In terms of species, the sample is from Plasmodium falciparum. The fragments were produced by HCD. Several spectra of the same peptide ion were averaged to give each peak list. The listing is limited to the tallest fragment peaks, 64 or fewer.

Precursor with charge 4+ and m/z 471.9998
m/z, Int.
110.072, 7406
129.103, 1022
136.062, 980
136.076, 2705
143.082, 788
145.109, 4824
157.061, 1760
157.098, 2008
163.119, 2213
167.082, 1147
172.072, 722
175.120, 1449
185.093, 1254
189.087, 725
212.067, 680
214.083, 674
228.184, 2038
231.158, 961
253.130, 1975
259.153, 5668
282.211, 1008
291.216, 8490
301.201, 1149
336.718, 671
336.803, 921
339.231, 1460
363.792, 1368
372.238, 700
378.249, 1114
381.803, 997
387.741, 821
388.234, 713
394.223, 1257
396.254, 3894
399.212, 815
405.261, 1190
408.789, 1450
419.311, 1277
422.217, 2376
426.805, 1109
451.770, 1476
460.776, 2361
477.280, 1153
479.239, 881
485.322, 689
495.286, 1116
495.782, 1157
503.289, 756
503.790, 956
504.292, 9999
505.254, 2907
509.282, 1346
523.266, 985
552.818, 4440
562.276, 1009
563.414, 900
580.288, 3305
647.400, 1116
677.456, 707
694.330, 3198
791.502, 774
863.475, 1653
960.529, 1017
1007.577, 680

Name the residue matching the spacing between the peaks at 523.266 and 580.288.
Measured gap 57.022 versus residue mass 57.021: a match to glycine (G).

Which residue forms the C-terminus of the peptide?
Lysine, written K.

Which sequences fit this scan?
(itraq4)-NYTGNSPSENNK(itraq4)K(itraq4) (0.99)

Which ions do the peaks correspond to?
- y_6^2+, 504.292
- y_1, 291.216
- b_1, 259.153
- whole tag, 145.109
- y_7^2+, 552.818
- y_4^2+, 396.254
- b_4, 580.288
- b_5, 694.330
- b_3-H2O, 505.254
- immonium Y, 136.076
- b_2, 422.217
- y_5^2+, 460.776
- SP-CO internal, 157.098
- y_5-H2O^2+, 451.770
- y_3^2+, 339.231
- a_2, 394.223
- SP internal, 185.093
- y_6-NH3^2+, 495.782
- SP-H2O internal, 167.082
- b_4-H2O, 562.276
- y_2^2+, 282.211
- b_3, 523.266
- a_1, 231.158
- y_2, 563.414
- y_4-NH3^2+, 387.741
- y_4, 791.502
- GN internal, 172.072
- y_3, 677.456
- y_6, 1007.577

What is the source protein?
Merozoite surface protein 1 (MSP1, Q8I0U8), residues 1215 to 1227.

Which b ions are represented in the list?
b1, b2, b3, b4 and b5.

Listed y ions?
y1, y2, y3, y4, y5, y6 and y7.

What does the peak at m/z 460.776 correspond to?
The peak at m/z 460.776 belongs to y_5^2+, i.e. the last 5 residues (ENNKK), charge 2+.